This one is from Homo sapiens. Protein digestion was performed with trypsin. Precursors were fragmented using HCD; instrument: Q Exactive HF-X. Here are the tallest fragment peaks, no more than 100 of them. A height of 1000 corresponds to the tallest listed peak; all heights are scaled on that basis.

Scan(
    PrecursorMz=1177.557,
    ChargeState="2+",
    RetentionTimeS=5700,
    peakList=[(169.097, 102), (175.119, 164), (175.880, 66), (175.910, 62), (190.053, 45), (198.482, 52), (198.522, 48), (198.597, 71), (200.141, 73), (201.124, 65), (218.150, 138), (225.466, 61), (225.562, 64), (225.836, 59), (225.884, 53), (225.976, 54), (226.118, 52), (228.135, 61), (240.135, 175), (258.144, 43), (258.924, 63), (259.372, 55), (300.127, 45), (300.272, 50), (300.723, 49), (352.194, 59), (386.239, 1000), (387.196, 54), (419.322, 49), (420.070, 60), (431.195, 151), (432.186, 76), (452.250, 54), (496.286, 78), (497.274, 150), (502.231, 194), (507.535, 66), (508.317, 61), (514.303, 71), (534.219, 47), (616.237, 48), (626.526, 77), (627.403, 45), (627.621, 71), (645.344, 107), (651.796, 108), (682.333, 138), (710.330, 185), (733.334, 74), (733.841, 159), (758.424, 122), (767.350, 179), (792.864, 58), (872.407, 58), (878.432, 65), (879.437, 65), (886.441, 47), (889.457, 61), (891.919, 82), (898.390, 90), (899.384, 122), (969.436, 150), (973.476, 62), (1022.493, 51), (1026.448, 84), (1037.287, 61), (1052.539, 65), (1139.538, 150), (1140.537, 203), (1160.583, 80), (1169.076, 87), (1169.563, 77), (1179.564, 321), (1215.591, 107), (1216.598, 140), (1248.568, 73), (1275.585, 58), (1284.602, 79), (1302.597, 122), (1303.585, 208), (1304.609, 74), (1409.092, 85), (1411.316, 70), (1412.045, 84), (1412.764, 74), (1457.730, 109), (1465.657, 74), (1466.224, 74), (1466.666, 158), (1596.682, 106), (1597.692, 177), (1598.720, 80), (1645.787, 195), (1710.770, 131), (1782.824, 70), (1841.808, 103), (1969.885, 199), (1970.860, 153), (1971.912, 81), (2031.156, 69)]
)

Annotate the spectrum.
- y2, 218.150
- y4, 386.239
- y5, 514.303
- y6, 645.344
- y7, 758.424
- y8, 889.457
- y9, 1052.539
- y10, 1215.591
- b4, 431.195
- b5, 502.231
- b7, 710.330
- b8, 767.350
- b9, 898.390
- b10, 969.436
- b11, 1026.448
- b12, 1139.538
- b13, 1302.597
- b13²⁺, 651.796
- b14, 1465.657
- b14²⁺, 733.334
- b15, 1596.682
- y2-H2O, 200.141
- y2-NH3, 201.124
- y5-NH3, 497.274
- b13-H2O, 1284.602
- a7, 682.333
- int(VGA), 228.135
- int(PAA), 240.135
- b12+i, 1140.537
- y10+i, 1216.598
- b15+i, 1597.692

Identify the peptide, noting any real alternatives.
[Gln->pyro-Glu]-QYVGAAHGMAGIYYMLMQPAAK 99%

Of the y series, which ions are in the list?
y2, y4, y5, y6, y7, y8, y9 and y10.

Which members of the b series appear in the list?
b4, b5, b7, b8, b9, b10, b11, b12, b13, b14 and b15.

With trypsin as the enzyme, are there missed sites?
No, none.

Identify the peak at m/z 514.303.
What appears at m/z 514.303 is y5, namely the last 5 residues (QPAAK), charge 1+.